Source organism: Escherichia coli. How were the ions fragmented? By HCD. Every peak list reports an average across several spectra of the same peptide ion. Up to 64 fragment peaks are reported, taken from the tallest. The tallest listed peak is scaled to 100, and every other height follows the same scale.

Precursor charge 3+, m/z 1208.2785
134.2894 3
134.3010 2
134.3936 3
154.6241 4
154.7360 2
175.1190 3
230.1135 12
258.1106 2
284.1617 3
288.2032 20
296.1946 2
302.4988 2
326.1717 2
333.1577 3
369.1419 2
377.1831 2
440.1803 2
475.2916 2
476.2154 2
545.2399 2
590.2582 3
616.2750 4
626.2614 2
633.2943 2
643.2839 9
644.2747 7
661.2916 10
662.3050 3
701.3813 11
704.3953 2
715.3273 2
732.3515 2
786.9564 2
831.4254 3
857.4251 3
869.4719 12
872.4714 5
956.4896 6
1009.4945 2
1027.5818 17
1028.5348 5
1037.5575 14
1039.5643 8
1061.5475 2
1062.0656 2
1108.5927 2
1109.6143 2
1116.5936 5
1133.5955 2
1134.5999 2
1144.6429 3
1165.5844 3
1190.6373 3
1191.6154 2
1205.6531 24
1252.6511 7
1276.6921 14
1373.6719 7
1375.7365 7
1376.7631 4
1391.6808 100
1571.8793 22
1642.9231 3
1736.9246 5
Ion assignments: 475.2916 y4, 701.3813 y6 +PE, 869.4719 y8 +PA, 1037.5575 y10 +PA, 1108.5927 y11 +A, 1205.6531 y12 +P, 1276.6921 y13 +A, 1375.7365 y14 +V, 1571.8793 y16 +PV, 1642.9231 y17 +A, 1116.5936 y23^2, 1391.6808 b13, 1373.6719 b13-18, 1165.5844 b23-17^2, 230.1135 int QT, 258.1106 int GEA, 296.1946 int PVV, 326.1717 int PEV, 333.1577 int FGQ, 1109.6143 y11 isotope
Potential peptides:
1) PDN[Deamidated]GMLSLGVSYRFGQGEAAPVVAPAPAPAPEVQTK, probable, 85%
Chemical formula: C161H252N42O51S